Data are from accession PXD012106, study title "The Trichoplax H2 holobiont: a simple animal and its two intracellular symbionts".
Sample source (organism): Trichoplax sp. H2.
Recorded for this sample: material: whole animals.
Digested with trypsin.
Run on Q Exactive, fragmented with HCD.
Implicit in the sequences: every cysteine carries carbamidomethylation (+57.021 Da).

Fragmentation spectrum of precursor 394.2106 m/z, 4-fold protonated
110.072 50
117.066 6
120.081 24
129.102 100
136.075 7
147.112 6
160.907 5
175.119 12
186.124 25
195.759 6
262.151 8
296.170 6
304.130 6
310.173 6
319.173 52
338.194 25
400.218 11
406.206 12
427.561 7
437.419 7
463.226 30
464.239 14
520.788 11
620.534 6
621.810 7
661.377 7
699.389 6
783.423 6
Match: GAGKPIHHEIAGSGSR
Certainty: 99%
Monoisotopic mass: 1572.8121 Da | Error: +0.8 ppm | Precursor neutral mass: 1572.813 Da | Order taken from the database: G1-H7, H8-E9
Assigned peaks:
319.173,y3
110.072,imm. H
463.226,y5
186.124,internal-GK
464.239,b9^2+
175.119,y1
406.206,y4
520.788,b10^2+
262.151,y2
661.377,b7
296.170,b4-H2O